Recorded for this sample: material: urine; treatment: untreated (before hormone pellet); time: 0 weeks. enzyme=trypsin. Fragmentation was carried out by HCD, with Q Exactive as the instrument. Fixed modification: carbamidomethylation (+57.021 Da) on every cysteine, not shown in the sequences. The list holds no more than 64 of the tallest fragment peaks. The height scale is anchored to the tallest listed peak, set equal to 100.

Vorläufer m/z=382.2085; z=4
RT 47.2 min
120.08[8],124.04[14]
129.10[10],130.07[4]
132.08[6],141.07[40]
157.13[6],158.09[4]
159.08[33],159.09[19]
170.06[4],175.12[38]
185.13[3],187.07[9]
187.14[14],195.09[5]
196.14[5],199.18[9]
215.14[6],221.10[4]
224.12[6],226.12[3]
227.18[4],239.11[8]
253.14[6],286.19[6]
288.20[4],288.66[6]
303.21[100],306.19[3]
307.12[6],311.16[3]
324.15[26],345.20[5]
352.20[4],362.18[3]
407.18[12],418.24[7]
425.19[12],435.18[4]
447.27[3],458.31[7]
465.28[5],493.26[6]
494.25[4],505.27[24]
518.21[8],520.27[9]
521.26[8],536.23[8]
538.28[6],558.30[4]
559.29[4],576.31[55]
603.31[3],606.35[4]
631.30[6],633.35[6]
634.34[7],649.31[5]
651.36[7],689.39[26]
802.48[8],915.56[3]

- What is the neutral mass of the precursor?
  M = (m/z − 1.00728) × 4 = 1524.805 Da.

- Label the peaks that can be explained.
  - 157.13: internal-LA-CO
- 158.09: y1-NH3
- 159.08: a2
- 159.09: Imm-W
- 175.12: y1
- 185.13: internal-LA
- 187.07: b2
- 187.14: internal-TI-CO
- 199.18: internal-II-CO
- 215.14: internal-TI
- 221.10: internal-HT-H2O
- 227.18: internal-II
- 239.11: internal-HT
- 253.14: y4^2
- 286.19: y2-NH3
- 288.66: y5^2
- 303.21: y2
- 324.15: internal-WH
- 345.20: y6^2
- 352.20: internal-HTI
- 407.18: internal-WHT-H2O
- 418.24: y3
- 425.19: internal-WHT
- 465.28: internal-HTII
- 505.27: y4
- 538.28: internal-WHTI
- 558.30: y5-H2O
- 559.29: y5-NH3
- 576.31: y5
- 603.31: b11-H2O^2
- 689.39: y6
- 802.48: y7
- 915.56: y8

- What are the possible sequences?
  GEWHTIILASDKR
Probability: 0.99

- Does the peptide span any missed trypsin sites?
  The peptide has 1, after K12.

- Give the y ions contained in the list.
  y1, y2, y3, y4, y5, y6, y7 and y8.

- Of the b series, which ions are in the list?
  b2.